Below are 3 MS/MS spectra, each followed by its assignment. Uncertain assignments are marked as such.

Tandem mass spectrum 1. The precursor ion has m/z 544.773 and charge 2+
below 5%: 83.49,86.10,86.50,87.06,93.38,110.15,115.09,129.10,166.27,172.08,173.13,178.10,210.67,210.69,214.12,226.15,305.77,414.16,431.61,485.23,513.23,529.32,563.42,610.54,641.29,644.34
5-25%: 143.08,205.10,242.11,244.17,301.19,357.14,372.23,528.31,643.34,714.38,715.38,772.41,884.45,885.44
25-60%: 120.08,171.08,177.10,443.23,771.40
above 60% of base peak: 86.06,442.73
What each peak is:
mz,ion
357.14,b2 +Y(ph)L
443.23,b7^2
528.31,y5-18
714.38,y7-18
86.06,imm(L/I)
Ranked matches:
1) Y(ph)LGETKIGK 0.90

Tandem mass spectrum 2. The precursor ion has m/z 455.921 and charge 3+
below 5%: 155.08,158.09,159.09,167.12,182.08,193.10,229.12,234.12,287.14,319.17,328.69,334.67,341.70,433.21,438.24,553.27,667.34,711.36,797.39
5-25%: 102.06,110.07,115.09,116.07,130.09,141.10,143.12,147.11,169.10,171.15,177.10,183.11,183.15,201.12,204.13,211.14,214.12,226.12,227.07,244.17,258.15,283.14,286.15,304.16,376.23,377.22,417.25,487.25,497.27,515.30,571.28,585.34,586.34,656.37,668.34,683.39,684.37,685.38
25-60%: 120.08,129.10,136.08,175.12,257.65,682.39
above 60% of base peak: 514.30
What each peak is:
mz,ion
175.12,y1 +R
304.16,y2 +E
417.25,y3 +I
711.36,y5 +T(ph)L
158.09,y1-17
286.15,y2-18
684.37,y6-98
497.27,y8-18^2
514.30,y9-98^2
214.12,a2
685.38,y6-98 13C
Ranked matches:
1) IKLTQAT(ph)LIER 0.80
2) IKLT(ph)QATLIER 0.20
The site of the modification is ambiguous.

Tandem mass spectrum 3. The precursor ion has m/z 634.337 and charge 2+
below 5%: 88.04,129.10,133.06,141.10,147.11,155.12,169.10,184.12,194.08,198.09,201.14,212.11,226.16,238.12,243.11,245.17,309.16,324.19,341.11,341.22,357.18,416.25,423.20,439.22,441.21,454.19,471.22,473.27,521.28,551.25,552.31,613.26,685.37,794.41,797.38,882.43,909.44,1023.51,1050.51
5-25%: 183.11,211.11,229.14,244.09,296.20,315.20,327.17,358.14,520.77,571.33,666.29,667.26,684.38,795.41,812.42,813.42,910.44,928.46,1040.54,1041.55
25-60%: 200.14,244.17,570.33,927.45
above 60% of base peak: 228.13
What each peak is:
mz,ion
147.11,y1 +K
327.17,y5^2
795.41,y7 +AA
570.33,y10^2 +DQT
244.17,b2 +KD
473.27,b4 +QT
129.10,y1-18
521.28,y10-98^2
226.16,b2-18
684.38,b7-98
797.38,b8-98
910.44,b9-98
1023.51,b10-98
685.37,b7-98 13C
Ranked matches:
1) KDQTAAS(ph)LLIK 0.95

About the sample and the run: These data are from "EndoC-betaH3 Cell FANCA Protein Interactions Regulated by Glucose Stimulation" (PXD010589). The sample was sourced from Homo sapiens. Fragment m/z values are accurate only to about 0.5.